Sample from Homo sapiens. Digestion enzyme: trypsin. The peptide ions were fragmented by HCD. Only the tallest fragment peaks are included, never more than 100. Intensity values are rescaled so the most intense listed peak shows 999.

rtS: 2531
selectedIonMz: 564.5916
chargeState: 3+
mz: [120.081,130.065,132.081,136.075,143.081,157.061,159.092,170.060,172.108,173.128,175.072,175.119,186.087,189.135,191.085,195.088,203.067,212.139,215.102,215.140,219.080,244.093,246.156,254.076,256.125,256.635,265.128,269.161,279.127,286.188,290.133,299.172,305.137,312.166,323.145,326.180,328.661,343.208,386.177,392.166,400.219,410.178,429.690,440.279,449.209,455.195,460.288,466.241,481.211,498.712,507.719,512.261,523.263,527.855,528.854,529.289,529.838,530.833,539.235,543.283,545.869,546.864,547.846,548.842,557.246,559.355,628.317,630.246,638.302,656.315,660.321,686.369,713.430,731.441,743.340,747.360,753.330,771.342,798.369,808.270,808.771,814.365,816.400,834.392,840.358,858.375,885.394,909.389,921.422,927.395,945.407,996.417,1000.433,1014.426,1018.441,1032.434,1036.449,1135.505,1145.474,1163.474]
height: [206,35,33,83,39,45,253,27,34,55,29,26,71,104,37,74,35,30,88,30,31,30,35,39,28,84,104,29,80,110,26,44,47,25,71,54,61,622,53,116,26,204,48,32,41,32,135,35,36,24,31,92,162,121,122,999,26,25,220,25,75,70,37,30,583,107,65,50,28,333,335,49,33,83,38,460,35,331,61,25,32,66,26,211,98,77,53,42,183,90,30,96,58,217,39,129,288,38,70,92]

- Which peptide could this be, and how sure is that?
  {"HGQSFVDSSSMWGPR[+14.0157]": "99%"}

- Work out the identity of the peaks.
  120.081 is imm F; 157.061 is int. SS-H2O; 159.092 is imm W; 172.108 is y3++; 175.072 is int. SS; 186.087 is int. GQ; 189.135 is y1; 191.085 is int. SM-CO; 195.088 is b2; 203.067 is int. DS; 215.102 is int. VD; 219.080 is int. SM; 256.635 is y4-NH3++; 269.161 is y2-NH3; 279.127 is b5++; 286.188 is y2; 305.137 is b3-H2O; 323.145 is b3; 326.180 is y3-NH3; 328.661 is b6++; 343.208 is y3; 386.177 is b7++; 392.166 is b4-H2O; 410.178 is b4; 429.690 is b8++; 507.719 is b10-H2O++; 512.261 is y4-NH3; 529.289 is y4; 539.235 is b5-H2O; 557.246 is b5; 628.317 is a6; 638.302 is b6-H2O; 656.315 is b6; 747.360 is y6; 753.330 is b7-H2O; 771.342 is b7; 834.392 is y7; 840.358 is b8-H2O; 858.375 is b8; 921.422 is y8; 927.395 is b9-H2O; 945.407 is b9; 1014.426 is b10-H2O; 1018.441 is y9-H2O; 1032.434 is b10; 1036.449 is y9; 1145.474 is b11-H2O; 1163.474 is b11
Further peaks fit a co-eluting peptide: FSHEEIAM[+15.9949]ATVTALR, charge 3, m/z 564.62; its peaks: 175.119 is y1; 460.288 is y4; 559.355 is y5; 630.246 is b5; 731.441 is y7; 743.340 is b6